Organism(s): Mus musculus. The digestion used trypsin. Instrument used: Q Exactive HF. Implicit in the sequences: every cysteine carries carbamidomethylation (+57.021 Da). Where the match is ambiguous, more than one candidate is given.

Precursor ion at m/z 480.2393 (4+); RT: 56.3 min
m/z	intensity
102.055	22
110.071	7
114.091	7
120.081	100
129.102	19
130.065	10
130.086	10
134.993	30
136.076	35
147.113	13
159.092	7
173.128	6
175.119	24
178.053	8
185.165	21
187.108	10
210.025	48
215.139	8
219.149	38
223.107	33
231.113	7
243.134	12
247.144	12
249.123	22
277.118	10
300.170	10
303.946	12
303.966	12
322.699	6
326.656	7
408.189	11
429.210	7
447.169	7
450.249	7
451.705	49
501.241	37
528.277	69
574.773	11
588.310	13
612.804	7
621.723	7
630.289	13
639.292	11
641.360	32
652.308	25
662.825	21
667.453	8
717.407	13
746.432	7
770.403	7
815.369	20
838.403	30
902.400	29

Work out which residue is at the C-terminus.
Arginine, i.e. R.

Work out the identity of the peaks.
175.119: y1 | 450.249: y3 | 652.308: y5 | 326.656: y5^2+ | 815.369: y6 | 408.189: y6^2+ | 902.400: y7 | 451.705: y7^2+ | 501.241: y8^2+ | 574.773: y9^2+ | 639.292: y10^2+ | 838.403: y14^2+ | 429.210: b4 | 528.277: b5 | 641.360: b6 | 770.403: b7 | 588.310: y5-64 | 630.289: y10-18^2+ | 187.108: int. VS | 215.139: int. IE-28 | 219.149: int. FV-28 | 243.134: int. IE | 247.144: int. FV | 249.123: int. EF-28 | 277.118: int. EF | 102.055: Imm-E | 120.081: Imm-F | 136.076: Imm-Y

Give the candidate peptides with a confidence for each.
KNEGVIEFVSYSDM(+15.99)KR
Match probability: 99%
Competing matches: none in contention

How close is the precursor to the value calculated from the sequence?
Error in ppm: -1.1 (calculated m/z 480.2398).